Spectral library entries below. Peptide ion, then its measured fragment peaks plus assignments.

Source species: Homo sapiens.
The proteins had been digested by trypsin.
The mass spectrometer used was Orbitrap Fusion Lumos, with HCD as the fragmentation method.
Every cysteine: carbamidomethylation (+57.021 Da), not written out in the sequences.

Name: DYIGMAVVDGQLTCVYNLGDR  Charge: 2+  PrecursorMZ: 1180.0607
159.093 15
171.078 8
171.114 8 IG internal
175.120 40 y1
204.089 8
226.120 8
249.162 10
251.105 43 a2
254.152 8
260.109 20 CV internal
279.100 31 b2
286.144 8 LGD internal
299.137 13
302.157 9 IGM internal
317.117 12
331.182 9
334.179 9 YIG internal
341.185 17
347.171 25 y3
359.179 14 GMAV internal
362.174 10
370.211 10
373.210 17
375.138 8
392.187 11 b3
430.202 8
449.208 29 b4
460.251 32 y4
461.249 9
475.223 9
504.251 9
520.244 8
538.202 9
574.299 26 y5
580.250 13 b5
597.306 11
623.299 18
651.287 28 b6
683.345 8
737.365 39 y6
750.356 10 b7
833.444 14
836.432 18 y7
947.496 8
996.466 29 y8
1064.523 8
1097.510 54 y9
1149.021 16
1151.562 9
1210.593 35 y10
1279.620 8
1305.637 39
1338.648 15 y11
1378.660 12 y12-NH3
1395.675 100 y12
1493.688 11 y13-NH3
1510.705 84 y13
1592.749 13 y14-NH3
1609.772 90 y14
1646.824 11
1708.837 40 y15
1779.874 36 y16
1967.930 12 y18
1968.939 18 y18 isotope
Confidence: 0.99

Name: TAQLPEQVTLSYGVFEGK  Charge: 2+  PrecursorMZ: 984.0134
155.082 20 b2-H2O
171.077 38
173.092 23 b2
175.119 18
197.129 9
199.108 9
204.135 15 y2
214.155 10
227.103 14
235.109 9
242.151 9
268.130 15
283.141 17 b3-H2O
284.125 11 b3-NH3
284.161 14
301.152 59 b3
318.147 9
341.184 17
353.220 22
355.163 42 PEQ internal
361.186 12
381.215 22
397.211 11 b4-NH3
410.242 11 AQLP internal
412.257 10
438.238 10
440.252 11
446.208 12
454.232 21 PEQV internal
480.248 29 y4
515.285 44
523.291 15
537.270 12
551.287 21
560.251 10
618.259 13
636.338 25 y6
677.396 10
704.374 11
705.394 31
799.412 19 y7
803.441 9
826.415 9
875.465 20
886.438 31 y8
918.002 15
920.465 100
940.458 9
968.555 22
998.470 16
999.505 21 y9
1022.531 15
1032.556 87
1074.561 16
1100.568 29 y10
1131.626 17
1194.613 11
1199.635 13 y11
1264.641 12
1325.707 16
1327.701 11 y12
1356.664 18
1553.796 43 y14
1834.995 15
Confidence: 0.99

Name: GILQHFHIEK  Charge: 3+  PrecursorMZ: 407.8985
120.081 7 imm F
129.103 17 y1-H2O
130.087 14 y1-NH3
131.118 13
136.076 6
143.118 100 a2
147.113 17 y1
153.103 4 b2-H2O
155.082 4
165.055 4
171.077 4
171.113 7 b2
181.098 13
182.082 10
183.077 4
196.134 6
199.181 7
208.098 4
209.093 10
221.104 5
223.156 9 HI-CO internal
225.124 6
234.179 3
240.135 6
242.151 7 LQ internal
248.115 4
249.099 11
251.151 10 HI internal
257.141 6 HF-CO internal
258.146 19 y2-H2O
272.151 3
276.157 12 y2
285.136 20 HF internal
318.176 3
351.169 3
362.185 6
379.211 10 LQH internal
380.199 5
389.242 11 y3
396.171 4
398.219 10 FHI internal
404.185 16
405.719 11 y6++
422.196 8 HFH internal
426.216 7
441.335 5
460.743 9 y7-H2O++
461.238 13 y7-NH3++
505.234 6
526.297 23 y4
527.292 5
532.246 6
533.231 12
535.280 5 HFHI internal
570.304 6
635.344 6
646.317 5
653.340 4
663.339 9
664.331 8
673.370 14 y5
775.366 4
792.404 3
810.429 18 y6
Confidence: 0.99